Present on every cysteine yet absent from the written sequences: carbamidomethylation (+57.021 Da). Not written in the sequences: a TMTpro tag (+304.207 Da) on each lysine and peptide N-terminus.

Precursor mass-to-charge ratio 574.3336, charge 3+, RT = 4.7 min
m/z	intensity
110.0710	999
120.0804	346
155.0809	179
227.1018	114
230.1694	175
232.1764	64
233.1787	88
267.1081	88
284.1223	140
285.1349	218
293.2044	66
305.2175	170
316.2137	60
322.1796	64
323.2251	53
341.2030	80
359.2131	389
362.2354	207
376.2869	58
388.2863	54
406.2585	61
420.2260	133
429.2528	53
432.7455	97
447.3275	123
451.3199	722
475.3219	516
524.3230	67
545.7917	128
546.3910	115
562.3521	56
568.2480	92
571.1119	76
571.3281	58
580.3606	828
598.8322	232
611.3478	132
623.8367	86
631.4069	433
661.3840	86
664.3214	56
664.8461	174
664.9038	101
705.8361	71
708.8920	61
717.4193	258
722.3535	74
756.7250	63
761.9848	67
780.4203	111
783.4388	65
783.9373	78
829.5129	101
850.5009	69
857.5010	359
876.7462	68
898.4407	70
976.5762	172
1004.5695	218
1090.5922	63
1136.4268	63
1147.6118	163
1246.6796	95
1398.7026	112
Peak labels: 110.0710 [imm H], 120.0804 [imm F], 155.0809 [internal GP], 227.1018 [internal PE], 267.1081 [internal HE], 284.1223 [internal GPE], 285.1349 [internal FH], 359.2131 [y(3)++], 362.2354 [b(1)], 432.7455 [y(4)++], 447.3275 [a(2)], 451.3199 [y(1)], 475.3219 [b(2)], 545.7917 [y(6)++], 546.3910 [a(3)], 562.3521 [y(2)-H2O], 571.3281 [b(8)++], 580.3606 [y(2)], 623.8367 [y(8)++], 631.4069 [b(4)], 717.4193 [y(3)], 829.5129 [a(6)], 857.5010 [b(6)], 976.5762 [a(7)], 1004.5695 [b(7)], 1090.5922 [y(6)], 1147.6118 [y(7)], 1246.6796 [y(8)]
Candidate: GLVGPEFHEK
Confidence: secure
Mods: only the fixed ones
Monoisotopic mass: 1719.9805 Da
Error: -0.9 ppm
Explained intensity: 70%
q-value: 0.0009
Protein: Plectin (PLEC, Q15149)
Species: Homo sapiens
Observed mass: 1719.979 Da
Peptide ends: one end was not made by the enzyme
Residues the ladder does not order: P5-E6

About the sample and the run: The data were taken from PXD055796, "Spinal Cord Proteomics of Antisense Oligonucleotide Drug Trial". Origin (species): Homo sapiens. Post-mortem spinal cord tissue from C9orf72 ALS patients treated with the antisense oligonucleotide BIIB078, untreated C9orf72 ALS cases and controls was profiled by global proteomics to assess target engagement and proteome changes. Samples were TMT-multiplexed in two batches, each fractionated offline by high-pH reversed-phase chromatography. The sample: run type: fraction series; material: spinal cord tissue; extract: high-pH reversed-phase peptide fraction; fraction: 86. Protease: trypsin. The peptide ions were fragmented by HCD; the mass spectrometer was Orbitrap Astral.